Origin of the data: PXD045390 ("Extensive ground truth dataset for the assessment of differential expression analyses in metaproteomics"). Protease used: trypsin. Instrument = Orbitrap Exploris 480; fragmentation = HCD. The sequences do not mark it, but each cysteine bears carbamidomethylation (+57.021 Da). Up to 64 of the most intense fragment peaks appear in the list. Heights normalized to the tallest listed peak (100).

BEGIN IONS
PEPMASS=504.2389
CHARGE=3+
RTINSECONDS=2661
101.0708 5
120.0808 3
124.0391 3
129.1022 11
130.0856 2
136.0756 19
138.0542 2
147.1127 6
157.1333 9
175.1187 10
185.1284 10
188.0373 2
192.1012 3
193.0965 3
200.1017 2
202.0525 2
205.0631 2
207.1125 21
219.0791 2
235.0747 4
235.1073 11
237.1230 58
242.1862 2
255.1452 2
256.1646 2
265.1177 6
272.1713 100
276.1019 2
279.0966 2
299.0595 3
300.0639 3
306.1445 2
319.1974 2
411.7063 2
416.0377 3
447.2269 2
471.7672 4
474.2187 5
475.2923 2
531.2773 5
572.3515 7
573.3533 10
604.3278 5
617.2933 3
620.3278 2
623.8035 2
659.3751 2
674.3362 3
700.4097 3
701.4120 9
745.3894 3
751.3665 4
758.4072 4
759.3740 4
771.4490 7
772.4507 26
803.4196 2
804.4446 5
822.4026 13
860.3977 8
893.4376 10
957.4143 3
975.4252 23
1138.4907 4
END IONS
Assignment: TYDGESLKETDPR - 0.90
Modifications: none
Calculated mass: 1509.6947 Da
Share of listed intensity explained: 42%
Bond coverage: 5 of 12
Neutral mass: 1509.695 Da
Residues whose order the peaks leave open: T1-Y2, D3-L7, E9-D11
Annotation:
m/z 175.1187: y1
m/z 272.1713: y2
m/z 617.2933: y5
m/z 745.3894: y6
m/z 623.8035: y11++
m/z 265.1177: b2
m/z 255.1452: y2-NH3
m/z 237.1230: a2
m/z 242.1862: int. LK
m/z 279.0966: int. YD
m/z 474.2187: int. KETD
m/z 136.0756: imm Y
Apparently also in the isolation window: IAAM[+15.9949]ESAGIK (2+), giving y1 147.1127, b2 185.1284, b3 256.1646, y5 475.2923, y6 604.3278, y7 751.3665, y8 822.4026, y9 893.4376